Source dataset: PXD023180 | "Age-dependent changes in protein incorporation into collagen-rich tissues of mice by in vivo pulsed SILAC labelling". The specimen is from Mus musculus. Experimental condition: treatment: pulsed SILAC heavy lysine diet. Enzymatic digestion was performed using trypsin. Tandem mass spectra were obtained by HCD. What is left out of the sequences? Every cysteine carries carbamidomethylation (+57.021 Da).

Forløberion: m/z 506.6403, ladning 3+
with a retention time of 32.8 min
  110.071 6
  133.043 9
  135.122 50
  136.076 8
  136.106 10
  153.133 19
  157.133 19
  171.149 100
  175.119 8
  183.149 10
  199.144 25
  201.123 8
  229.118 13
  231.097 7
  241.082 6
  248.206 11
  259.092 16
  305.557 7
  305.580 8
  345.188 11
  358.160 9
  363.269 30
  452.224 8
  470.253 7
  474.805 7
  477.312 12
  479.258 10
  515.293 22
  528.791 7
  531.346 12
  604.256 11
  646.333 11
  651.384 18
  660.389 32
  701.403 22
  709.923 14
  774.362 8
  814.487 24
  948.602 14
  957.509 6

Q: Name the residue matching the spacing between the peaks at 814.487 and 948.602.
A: A gap of 134.115 fits lysine (K) with a heavy SILAC label, residue mass 134.115.

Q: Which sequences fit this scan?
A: VVEELK(+6)LSHNPLK(+6)
P(correct): 99%
Other candidates: n/a

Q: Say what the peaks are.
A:
110.071 → imm H
135.122 → y1-H2O
136.106 → y1-NH3
153.133 → y1
171.149 → a2
199.144 → b2
201.123 → internal LS
229.118 → internal VE
231.097 → internal EE-CO
241.082 → internal EE-H2O
248.206 → y2-H2O
259.092 → internal EE
358.160 → internal VEE
363.269 → y3
452.224 → internal LSHN
474.805 → y8++
477.312 → y4
531.346 → y9++
651.384 → y11-H2O++
660.389 → y11++
701.403 → y6
709.923 → y12++
814.487 → y7
948.602 → y8

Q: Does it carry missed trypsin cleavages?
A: Missed cleavages: none.